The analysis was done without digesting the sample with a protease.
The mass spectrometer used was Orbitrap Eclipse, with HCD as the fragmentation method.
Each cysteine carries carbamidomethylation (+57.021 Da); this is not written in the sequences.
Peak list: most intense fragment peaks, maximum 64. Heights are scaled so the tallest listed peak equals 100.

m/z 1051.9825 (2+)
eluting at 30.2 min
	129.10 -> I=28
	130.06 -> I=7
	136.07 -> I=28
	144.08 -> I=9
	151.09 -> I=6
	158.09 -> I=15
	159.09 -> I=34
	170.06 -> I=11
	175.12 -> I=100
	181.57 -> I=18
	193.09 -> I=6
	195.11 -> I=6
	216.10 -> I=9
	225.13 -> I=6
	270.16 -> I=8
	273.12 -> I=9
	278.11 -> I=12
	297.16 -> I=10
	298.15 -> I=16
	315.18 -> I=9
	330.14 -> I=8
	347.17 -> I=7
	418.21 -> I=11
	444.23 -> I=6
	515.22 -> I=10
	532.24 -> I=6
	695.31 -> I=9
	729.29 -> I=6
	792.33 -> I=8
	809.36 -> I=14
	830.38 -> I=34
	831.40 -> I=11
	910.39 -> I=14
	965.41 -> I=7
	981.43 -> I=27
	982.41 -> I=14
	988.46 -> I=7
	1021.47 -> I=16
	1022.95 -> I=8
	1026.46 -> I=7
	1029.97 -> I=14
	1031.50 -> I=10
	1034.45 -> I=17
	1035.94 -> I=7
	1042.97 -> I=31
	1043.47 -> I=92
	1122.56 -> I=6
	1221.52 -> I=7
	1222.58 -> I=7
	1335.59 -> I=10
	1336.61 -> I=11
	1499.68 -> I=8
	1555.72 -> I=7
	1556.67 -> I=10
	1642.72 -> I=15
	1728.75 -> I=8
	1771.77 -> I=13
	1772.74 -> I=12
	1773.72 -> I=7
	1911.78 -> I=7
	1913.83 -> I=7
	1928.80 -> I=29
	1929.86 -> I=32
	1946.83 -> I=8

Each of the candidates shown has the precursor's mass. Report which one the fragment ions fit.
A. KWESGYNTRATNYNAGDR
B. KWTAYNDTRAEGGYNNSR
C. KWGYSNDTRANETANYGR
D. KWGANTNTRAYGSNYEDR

Chosen: A (KWESGYNTRATNYNAGDR). Matching the b and y ions to the spectrum gives 11 for A, 3 for B, 2 for C and 2 for D.

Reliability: confident
Identified fragments:
175.12: y1
347.17: y3
418.21: y4
532.24: y5
695.31: y6
809.36: y7
910.39: y8
981.43: y9
830.38: y15^2
315.18: b2
444.23: b3
158.09: y1-NH3
273.12: y2-NH3
330.14: y3-NH3
515.22: y5-NH3
792.33: y7-NH3
1335.59: y12-NH3
1555.72: y14-NH3
1642.72: y15-NH3
1771.77: y16-NH3
298.15: b2-NH3
1042.97: parent-H2O^2
1043.47: parent-NH3^2
216.10: internal NT
278.11: internal YN
136.07: immonium Y
159.09: immonium W